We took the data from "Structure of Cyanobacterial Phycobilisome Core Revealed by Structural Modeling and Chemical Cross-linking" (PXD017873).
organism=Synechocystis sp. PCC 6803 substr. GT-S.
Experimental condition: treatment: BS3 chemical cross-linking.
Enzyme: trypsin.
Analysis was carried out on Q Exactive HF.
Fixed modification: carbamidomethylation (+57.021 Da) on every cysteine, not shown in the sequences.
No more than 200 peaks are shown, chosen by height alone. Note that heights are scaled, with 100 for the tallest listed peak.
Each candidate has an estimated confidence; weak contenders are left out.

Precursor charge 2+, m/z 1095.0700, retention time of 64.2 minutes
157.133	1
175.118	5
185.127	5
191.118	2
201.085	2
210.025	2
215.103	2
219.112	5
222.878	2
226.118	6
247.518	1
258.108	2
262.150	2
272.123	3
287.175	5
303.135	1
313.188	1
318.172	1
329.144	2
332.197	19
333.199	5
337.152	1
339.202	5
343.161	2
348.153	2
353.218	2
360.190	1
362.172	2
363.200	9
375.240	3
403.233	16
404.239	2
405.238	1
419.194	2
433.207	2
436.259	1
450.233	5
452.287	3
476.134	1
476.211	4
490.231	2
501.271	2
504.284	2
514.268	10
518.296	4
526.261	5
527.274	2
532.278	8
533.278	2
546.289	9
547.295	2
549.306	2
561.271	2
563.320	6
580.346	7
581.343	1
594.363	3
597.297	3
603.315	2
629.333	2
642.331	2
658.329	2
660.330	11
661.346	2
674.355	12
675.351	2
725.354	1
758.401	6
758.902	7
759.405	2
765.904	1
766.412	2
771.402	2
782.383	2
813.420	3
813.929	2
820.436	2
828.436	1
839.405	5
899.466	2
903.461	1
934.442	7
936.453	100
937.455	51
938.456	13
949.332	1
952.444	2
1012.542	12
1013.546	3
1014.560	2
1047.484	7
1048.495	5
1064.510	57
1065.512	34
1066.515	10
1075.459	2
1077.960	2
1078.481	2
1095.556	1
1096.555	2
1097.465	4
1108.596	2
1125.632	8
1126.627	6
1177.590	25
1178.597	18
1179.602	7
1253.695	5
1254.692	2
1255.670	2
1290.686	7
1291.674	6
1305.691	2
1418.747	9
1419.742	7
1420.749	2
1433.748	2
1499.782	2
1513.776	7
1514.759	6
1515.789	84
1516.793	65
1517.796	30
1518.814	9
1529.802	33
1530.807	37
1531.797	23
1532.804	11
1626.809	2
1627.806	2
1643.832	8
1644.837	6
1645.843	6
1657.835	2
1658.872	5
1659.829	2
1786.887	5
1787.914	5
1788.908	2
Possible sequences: not identified
Neutral mass: 2188.125 Da